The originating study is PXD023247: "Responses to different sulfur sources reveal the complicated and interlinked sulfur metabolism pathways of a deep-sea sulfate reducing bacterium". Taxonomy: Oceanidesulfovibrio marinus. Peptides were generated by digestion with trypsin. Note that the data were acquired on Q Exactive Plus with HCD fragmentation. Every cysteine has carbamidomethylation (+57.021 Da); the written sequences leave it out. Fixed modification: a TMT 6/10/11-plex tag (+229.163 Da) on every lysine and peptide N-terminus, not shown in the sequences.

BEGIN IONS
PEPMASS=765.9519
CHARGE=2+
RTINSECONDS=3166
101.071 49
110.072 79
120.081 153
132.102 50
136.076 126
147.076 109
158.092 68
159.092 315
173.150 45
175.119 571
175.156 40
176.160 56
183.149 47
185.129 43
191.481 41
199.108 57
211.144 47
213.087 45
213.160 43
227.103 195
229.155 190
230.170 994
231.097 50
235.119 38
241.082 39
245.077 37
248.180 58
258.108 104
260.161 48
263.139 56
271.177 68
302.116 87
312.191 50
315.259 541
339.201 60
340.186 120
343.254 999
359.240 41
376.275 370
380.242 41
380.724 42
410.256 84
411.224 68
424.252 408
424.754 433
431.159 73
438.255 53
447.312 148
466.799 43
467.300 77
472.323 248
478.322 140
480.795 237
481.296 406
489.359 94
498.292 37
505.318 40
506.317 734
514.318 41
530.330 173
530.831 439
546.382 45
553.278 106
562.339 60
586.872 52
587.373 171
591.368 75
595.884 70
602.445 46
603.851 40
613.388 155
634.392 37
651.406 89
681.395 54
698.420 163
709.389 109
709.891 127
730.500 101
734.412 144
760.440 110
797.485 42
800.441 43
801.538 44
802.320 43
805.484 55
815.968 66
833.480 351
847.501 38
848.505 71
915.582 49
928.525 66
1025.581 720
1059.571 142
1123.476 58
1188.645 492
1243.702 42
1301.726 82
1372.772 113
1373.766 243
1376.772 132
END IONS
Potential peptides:
#1 IYPMVPEIALR, probability 99%
Formula: C69[13C]4H120N15[15N]O17S; Matched intensity: 47%; Backbone bonds with an ion: 9 of 10
Labelled peaks:
343.254  b(1)
230.170  whole tag
506.317  b(2)
1025.581  y(9)
175.119  y(1)
315.259  a(1)
1188.645  y(10)
833.480  b(5)
472.323  y(4)
698.420  y(6)
734.412  b(4)
1059.571  b(7)
478.322  a(2)
136.076  Imm-Y
340.186  int. PEI
271.177  y(2)-NH3
158.092  y(1)-NH3
411.224  int. PEIA
928.525  y(8)
805.484  a(5)
681.395  y(6)-NH3
1243.702  b(9)
797.485  y(7)
359.240  y(3)